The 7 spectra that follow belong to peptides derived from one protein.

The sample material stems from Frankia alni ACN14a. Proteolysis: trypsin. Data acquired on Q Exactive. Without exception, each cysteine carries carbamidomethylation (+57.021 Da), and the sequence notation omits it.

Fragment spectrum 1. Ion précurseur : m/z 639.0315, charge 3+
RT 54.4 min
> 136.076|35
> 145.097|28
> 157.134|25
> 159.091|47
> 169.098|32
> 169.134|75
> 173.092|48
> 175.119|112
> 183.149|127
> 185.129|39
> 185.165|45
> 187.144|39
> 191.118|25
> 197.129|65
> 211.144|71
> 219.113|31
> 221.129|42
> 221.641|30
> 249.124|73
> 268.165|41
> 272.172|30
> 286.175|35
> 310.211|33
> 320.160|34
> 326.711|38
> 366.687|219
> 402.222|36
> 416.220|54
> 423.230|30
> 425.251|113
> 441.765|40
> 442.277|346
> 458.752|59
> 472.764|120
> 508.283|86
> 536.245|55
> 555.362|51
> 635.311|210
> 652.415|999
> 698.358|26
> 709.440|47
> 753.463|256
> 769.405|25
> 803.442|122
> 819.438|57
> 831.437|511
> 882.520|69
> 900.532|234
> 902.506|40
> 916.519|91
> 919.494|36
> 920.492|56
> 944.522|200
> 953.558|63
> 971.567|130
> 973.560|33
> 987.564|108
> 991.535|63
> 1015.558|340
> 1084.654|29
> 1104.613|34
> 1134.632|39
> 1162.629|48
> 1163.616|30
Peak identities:
m/z 175.119: y1 +R
m/z 442.277: y4 +PAV
m/z 221.641: y4 2+
m/z 555.362: y5 +I
m/z 652.415: y6 +P
m/z 326.711: y6 2+
m/z 753.463: y7 +T
m/z 900.532: y8 +F
m/z 971.567: y9 +A
m/z 1084.654: y10 +L
m/z 536.245: b4
m/z 635.311: b5 +V
m/z 366.687: b6 2+ +P
m/z 831.437: b7 +V
m/z 416.220: b7 2+
m/z 944.522: b8 +L
m/z 472.764: b8 2+
m/z 1015.558: b9 +A
m/z 508.283: b9 2+
m/z 1162.629: b10 +F
m/z 425.251: y4-NH3
m/z 882.520: y8-H2O
m/z 441.765: y8-H2O 2+
m/z 953.558: y9-H2O
m/z 803.442: a7
m/z 987.564: a9
m/z 1134.632: a10
m/z 157.134: internal LA-CO
m/z 169.098: internal PA
m/z 169.134: internal VP-CO
m/z 183.149: internal PI-CO
m/z 185.129: internal LA
m/z 191.118: internal AF-CO
m/z 197.129: internal VP
m/z 211.144: internal PI
m/z 219.113: internal AF
m/z 221.129: internal FT-CO
m/z 249.124: internal FT
m/z 268.165: internal PAV
m/z 310.211: internal PVL
m/z 320.160: internal AFT
m/z 136.076: immonium Y
Top candidate: YRSEVPVLAFTPIPAVR, secure

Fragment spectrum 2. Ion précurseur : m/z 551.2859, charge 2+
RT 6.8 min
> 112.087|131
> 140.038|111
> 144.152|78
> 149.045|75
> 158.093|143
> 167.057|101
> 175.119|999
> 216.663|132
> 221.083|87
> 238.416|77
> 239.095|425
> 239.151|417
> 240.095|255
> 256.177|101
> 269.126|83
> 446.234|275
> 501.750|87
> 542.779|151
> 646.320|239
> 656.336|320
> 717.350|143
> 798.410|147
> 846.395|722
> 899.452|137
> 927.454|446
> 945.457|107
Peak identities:
m/z 175.119: y1 +R
m/z 446.234: y4 +AAE
m/z 646.320: y6 +AE
m/z 717.350: y7 +A
m/z 846.395: y8 +E
m/z 501.750: y9 2+ +R
m/z 256.177: b2 +VR
m/z 656.336: b6
m/z 798.410: b8 +AA
m/z 927.454: b9 +E
m/z 158.093: y1-NH3
m/z 239.151: b2-NH3
m/z 899.452: a9
m/z 542.779: p-NH3 2+
m/z 112.087: immonium R-NH3
Top candidate: VREAAEAAER, secure

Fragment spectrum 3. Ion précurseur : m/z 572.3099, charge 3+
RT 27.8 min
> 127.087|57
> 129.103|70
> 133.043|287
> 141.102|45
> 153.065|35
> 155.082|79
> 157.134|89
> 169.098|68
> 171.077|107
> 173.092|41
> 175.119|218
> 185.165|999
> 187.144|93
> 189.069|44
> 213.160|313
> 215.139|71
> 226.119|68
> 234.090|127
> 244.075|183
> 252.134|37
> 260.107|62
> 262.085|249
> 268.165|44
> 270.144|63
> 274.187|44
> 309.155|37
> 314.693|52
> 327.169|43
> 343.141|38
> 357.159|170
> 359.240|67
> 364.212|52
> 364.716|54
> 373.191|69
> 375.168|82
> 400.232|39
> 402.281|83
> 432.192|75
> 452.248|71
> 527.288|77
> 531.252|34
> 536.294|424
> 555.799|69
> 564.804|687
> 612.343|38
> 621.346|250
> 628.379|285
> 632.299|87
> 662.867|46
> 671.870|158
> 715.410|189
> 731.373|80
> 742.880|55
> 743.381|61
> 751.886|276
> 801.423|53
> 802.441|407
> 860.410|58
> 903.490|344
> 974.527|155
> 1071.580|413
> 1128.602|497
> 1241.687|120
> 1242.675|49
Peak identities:
m/z 175.119: y1 +R
m/z 274.187: y2 +V
m/z 402.281: y3 +K
m/z 628.379: y5 +PE
m/z 314.693: y5 2+
m/z 715.410: y6 +S
m/z 802.441: y7 +S
m/z 903.490: y8 +T
m/z 452.248: y8 2+
m/z 974.527: y9 +A
m/z 1071.580: y10 +P
m/z 536.294: y10 2+
m/z 1128.602: y11 +G
m/z 564.804: y11 2+
m/z 1241.687: y12 +L
m/z 621.346: y12 2+
m/z 671.870: y13 2+ +T
m/z 751.886: y14 2+ +C
m/z 801.423: y15 2+ +V
m/z 213.160: b2 +IV
m/z 373.191: b3 +C
m/z 527.288: y10-H2O 2+
m/z 555.799: y11-H2O 2+
m/z 612.343: y12-H2O 2+
m/z 662.867: y13-H2O 2+
m/z 742.880: y14-H2O 2+
m/z 185.165: a2
m/z 127.087: internal GP-CO
m/z 141.102: internal PA-CO
m/z 155.082: internal GP
m/z 169.098: internal PA
m/z 173.092: internal AT
m/z 187.144: internal TL-CO
m/z 215.139: internal TL
m/z 226.119: internal GPA
m/z 234.090: internal CT-CO
m/z 244.075: internal CT-H2O
m/z 252.134: internal PAT-H2O
m/z 260.107: internal VC
m/z 262.085: internal CT
m/z 268.165: internal LGP
m/z 270.144: internal PAT
m/z 327.169: internal GPAT
m/z 357.159: internal CTL-H2O
m/z 375.168: internal CTL
m/z 432.192: internal CTLG
m/z 133.043: immonium C(cam)
m/z 743.381: y14-H2O 2+ isotope
Top candidate: IVCTLGPATSSPEKVR, secure

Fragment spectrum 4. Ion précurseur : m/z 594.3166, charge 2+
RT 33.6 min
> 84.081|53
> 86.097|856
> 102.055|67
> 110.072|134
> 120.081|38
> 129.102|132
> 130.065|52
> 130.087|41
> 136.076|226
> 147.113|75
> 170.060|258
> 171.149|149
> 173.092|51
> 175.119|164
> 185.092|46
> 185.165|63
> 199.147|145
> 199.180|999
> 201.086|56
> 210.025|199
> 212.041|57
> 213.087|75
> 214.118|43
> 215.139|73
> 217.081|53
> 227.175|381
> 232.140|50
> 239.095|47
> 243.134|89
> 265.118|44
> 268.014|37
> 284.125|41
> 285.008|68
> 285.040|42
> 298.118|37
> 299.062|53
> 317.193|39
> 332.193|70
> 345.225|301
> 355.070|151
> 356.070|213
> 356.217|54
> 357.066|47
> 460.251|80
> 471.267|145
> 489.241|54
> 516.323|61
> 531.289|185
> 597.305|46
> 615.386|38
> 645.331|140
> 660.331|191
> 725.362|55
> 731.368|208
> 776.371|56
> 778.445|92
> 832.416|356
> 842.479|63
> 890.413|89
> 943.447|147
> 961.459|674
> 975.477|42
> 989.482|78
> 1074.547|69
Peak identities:
m/z 175.119: y1 +R
m/z 232.140: y2 +G
m/z 345.225: y3 +L
m/z 460.251: y4 +D
m/z 531.289: y5 +A
m/z 660.331: y6 +E
m/z 731.368: y7 +A
m/z 832.416: y8 +T
m/z 961.459: y9 +E
m/z 1074.547: y10 +I
m/z 227.175: b2 +II
m/z 356.217: b3 +E
m/z 943.447: y9-H2O
m/z 199.180: a2
m/z 173.092: internal TA
m/z 201.086: internal AE
m/z 215.139: internal IE-CO
m/z 243.134: internal IE
m/z 86.097: immonium L/I
m/z 102.055: immonium E
Top candidate: IIETAEADLGR, secure
Likely interfering peptide: VVVNMGVGDAAR/2 at m/z 594.31, with y3 317.193, y5 489.241, y7 645.331, y8 776.371, y9 890.413, y10 989.482

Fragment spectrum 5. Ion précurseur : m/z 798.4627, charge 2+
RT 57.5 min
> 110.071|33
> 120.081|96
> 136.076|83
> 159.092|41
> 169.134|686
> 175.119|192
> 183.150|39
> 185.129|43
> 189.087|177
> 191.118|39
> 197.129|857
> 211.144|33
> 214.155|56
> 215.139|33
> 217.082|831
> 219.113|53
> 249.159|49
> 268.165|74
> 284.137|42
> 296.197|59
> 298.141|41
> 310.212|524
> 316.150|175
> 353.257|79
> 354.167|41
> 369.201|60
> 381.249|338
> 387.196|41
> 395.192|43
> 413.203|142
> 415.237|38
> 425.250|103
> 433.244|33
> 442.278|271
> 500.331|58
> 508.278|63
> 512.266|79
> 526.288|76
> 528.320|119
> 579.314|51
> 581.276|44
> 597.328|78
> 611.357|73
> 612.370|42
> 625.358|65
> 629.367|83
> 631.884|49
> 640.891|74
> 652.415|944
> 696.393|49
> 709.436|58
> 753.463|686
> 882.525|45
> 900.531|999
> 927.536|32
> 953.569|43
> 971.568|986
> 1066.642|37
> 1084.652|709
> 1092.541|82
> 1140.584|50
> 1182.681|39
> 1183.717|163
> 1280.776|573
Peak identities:
m/z 175.119: y1 +R
m/z 442.278: y4 +PAV
m/z 652.415: y6 +PI
m/z 753.463: y7 +T
m/z 900.531: y8 +F
m/z 971.568: y9 +A
m/z 1084.652: y10 +L
m/z 1183.717: y11 +V
m/z 1280.776: y12 +P
m/z 640.891: y12 2+
m/z 217.082: b2 +SE
m/z 316.150: b3 +V
m/z 413.203: b4 +P
m/z 625.358: b6 +VL
m/z 696.393: b7 +A
m/z 425.250: y4-NH3
m/z 882.525: y8-H2O
m/z 1066.642: y10-H2O
m/z 631.884: y12-H2O 2+
m/z 298.141: b3-H2O
m/z 395.192: b4-H2O
m/z 189.087: a2
m/z 169.134: internal VP-CO
m/z 183.150: internal PI-CO
m/z 185.129: internal LA
m/z 191.118: internal AF-CO
m/z 197.129: internal VP
m/z 211.144: internal PI
m/z 219.113: internal AF
m/z 268.165: internal PAV
m/z 296.197: internal VPV
m/z 310.212: internal PVL
m/z 381.249: internal PVLA
m/z 433.244: internal LAFT
m/z 528.320: internal PVLAF
m/z 629.367: internal PVLAFT
m/z 120.081: immonium F
Top candidate: SEVPVLAFTPIPAVR, secure

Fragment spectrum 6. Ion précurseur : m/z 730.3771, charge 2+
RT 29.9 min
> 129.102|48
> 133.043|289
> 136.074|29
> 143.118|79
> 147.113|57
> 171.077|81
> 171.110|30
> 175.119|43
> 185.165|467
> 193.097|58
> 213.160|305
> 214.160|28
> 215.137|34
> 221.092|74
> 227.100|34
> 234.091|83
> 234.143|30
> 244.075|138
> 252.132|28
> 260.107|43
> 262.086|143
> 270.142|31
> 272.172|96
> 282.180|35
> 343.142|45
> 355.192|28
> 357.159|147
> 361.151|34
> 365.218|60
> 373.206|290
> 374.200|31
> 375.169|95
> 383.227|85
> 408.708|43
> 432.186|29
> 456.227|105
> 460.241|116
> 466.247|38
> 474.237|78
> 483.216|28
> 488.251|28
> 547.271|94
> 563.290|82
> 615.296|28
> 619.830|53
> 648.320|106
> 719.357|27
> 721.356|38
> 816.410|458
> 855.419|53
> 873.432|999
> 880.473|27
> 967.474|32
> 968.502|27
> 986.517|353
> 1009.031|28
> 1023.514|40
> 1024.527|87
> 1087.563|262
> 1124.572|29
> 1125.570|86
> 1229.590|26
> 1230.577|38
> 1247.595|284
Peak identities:
m/z 147.113: y1 +K
m/z 373.206: y3 +PE
m/z 460.241: y4 +S
m/z 547.271: y5 +S
m/z 648.320: y6 +T
m/z 719.357: y7 +A
m/z 816.410: y8 +P
m/z 408.708: y8 2+
m/z 873.432: y9 +G
m/z 986.517: y10 +L
m/z 1247.595: y12 +CT
m/z 213.160: b2 +IV
m/z 474.237: b4 +CT
m/z 129.102: y1-H2O
m/z 855.419: y9-H2O
m/z 968.502: y10-H2O
m/z 1229.590: y12-H2O
m/z 1230.577: y12-NH3
m/z 615.296: y12-H2O 2+
m/z 456.227: b4-H2O
m/z 185.165: a2
m/z 234.091: internal CT-CO
m/z 244.075: internal CT-H2O
m/z 260.107: internal VC
m/z 262.086: internal CT
m/z 357.159: internal CTL-H2O
m/z 375.169: internal CTL
m/z 133.043: immonium C(cam)
Top candidate: IVCTLGPATSSPEK, secure

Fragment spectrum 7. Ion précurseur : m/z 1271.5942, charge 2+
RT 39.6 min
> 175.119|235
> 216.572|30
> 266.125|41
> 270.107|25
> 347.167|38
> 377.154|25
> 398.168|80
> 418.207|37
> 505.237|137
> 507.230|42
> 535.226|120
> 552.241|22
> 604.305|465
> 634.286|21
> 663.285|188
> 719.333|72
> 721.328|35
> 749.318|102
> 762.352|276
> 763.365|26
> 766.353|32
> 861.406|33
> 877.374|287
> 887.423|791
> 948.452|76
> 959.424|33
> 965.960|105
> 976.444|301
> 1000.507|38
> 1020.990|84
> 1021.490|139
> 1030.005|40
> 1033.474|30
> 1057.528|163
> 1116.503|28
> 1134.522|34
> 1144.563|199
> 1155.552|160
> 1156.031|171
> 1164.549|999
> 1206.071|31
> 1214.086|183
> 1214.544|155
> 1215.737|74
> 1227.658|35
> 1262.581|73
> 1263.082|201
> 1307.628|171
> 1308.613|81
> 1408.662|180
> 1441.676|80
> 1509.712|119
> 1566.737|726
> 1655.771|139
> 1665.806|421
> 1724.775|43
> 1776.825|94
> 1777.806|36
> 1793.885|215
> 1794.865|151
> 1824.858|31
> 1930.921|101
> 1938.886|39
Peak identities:
m/z 175.119: y1 +R
m/z 347.167: y3 +GD
m/z 418.207: y4 +A
m/z 505.237: y5 +S
m/z 604.305: y6 +V
m/z 719.333: y7 +D
m/z 887.423: y9 +PA
m/z 1000.507: y10 +L
m/z 1057.528: y11 +G
m/z 1144.563: y12 +S
m/z 1307.628: y13 +Y
m/z 1408.662: y14 +T
m/z 1509.712: y15 +T
m/z 1566.737: y16 +G
m/z 1665.806: y17 +V
m/z 1793.885: y18 +Q
m/z 1930.921: y19 +H
m/z 965.960: y19 2+
m/z 1030.005: y20 2+ +Q
m/z 1164.549: y23 2+ +PGD
m/z 1214.086: y24 2+ +V
m/z 749.318: b7
m/z 877.374: b8 +Q
m/z 976.444: b9 +V
m/z 1033.474: b10 +G
m/z 1134.522: b11 +T
m/z 1655.771: b16
m/z 1938.886: b19 +PAD
m/z 1776.825: y18-NH3
m/z 1020.990: y20-H2O 2+
m/z 1021.490: y20-NH3 2+
m/z 1155.552: y23-H2O 2+
m/z 1156.031: y23-NH3 2+
m/z 959.424: b9-NH3
m/z 1116.503: b11-H2O
m/z 721.328: a7
m/z 948.452: a9
m/z 1262.581: p-H2O 2+
m/z 1263.082: p-NH3 2+
m/z 266.125: internal QH
m/z 270.107: internal PGD
m/z 398.168: internal PGDQ
m/z 535.226: internal PGDQH
m/z 663.285: internal PGDQHQ
Top candidate: DVPGDQHQVGTTYSGLPADVSAGDR, secure

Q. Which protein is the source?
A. Pyruvate kinase (pykA, Q0RH54).

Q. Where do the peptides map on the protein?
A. IVCTLGPATSSPEK (9-22), IVCTLGPATSSPEKVR (9-24), VREAAEAAER (53-62), DVPGDQHQVGTTYSGLPADVSAGDR (99-123), IIETAEADLGR (331-341), YRSEVPVLAFTPIPAVR (388-404), SEVPVLAFTPIPAVR (390-404).

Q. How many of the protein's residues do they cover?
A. They account for 79 of the protein's 473 residues (17%).